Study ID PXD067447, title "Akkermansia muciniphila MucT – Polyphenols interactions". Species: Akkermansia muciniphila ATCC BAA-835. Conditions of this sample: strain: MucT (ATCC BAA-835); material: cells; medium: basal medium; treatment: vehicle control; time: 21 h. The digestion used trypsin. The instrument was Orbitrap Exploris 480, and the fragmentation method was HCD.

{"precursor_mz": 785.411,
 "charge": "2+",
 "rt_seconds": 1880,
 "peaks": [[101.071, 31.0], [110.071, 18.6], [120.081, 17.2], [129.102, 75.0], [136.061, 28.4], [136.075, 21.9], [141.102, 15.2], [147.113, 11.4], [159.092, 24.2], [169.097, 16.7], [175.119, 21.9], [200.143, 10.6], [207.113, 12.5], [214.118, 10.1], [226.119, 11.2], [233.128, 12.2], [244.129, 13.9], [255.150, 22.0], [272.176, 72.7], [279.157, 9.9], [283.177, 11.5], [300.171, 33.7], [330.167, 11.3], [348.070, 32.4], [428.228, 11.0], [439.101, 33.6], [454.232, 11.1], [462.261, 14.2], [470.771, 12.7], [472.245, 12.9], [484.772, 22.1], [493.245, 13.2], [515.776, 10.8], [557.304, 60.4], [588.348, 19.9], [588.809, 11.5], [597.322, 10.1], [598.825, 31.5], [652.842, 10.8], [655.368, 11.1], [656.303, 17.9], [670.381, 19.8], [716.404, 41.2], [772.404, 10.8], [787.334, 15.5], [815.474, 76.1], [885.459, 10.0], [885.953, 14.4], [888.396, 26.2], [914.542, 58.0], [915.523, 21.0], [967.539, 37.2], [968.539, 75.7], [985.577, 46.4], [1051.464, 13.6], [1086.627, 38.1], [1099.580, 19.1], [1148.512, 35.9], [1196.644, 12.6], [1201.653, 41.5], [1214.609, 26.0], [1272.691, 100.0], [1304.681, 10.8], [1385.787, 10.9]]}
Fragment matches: y1 175.119, y8 967.539, b3 244.129, b5 472.245, b3-18 226.119, b5-18 454.232, b12-18 1214.609, Imm-F 120.081, Imm-Y 136.075
Candidates, best first:
1. AATLDMPSLGKFYR (prob. 0.90)
Modifications: none
Molecular formula: C71H112N18O20S
Species: Akkermansia muciniphila
Measured neutral mass: 1568.807 Da